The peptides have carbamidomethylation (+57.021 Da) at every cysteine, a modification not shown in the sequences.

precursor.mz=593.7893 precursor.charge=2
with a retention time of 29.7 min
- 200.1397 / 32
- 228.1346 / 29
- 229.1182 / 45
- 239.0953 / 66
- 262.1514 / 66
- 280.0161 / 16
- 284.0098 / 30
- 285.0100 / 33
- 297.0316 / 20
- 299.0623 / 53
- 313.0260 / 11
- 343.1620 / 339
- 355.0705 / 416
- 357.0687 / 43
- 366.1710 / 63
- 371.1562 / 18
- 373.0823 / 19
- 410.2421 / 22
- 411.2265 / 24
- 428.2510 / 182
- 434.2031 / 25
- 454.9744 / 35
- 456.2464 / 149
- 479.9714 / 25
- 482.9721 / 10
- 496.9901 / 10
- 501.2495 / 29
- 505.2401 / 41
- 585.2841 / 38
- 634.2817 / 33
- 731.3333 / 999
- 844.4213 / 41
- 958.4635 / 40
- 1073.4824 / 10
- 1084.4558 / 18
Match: LDNLPEAGDSR (confident, 99%)
Modified residues: none | Explained intensity: 71% | Organism: Homo sapiens | Observed mass: 1185.564 Da | Order not fixed by the main ion series: G8-D9, S10-R11
What each peak is:
  200.1397 internal-NL-CO
  228.1346 internal-NL
  229.1182 b2
  262.1514 y2
  343.1620 b3
  366.1710 y7²⁺
  411.2265 internal-LPEA
  428.2510 a4
  434.2031 y4
  456.2464 b4
  505.2401 y5
  585.2841 parent-NH3²⁺
  634.2817 y6
  731.3333 y7
  844.4213 y8
  958.4635 y9
  1073.4824 y10

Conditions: The biological material was derived from Homo sapiens. Note that fragmentation was by HCD.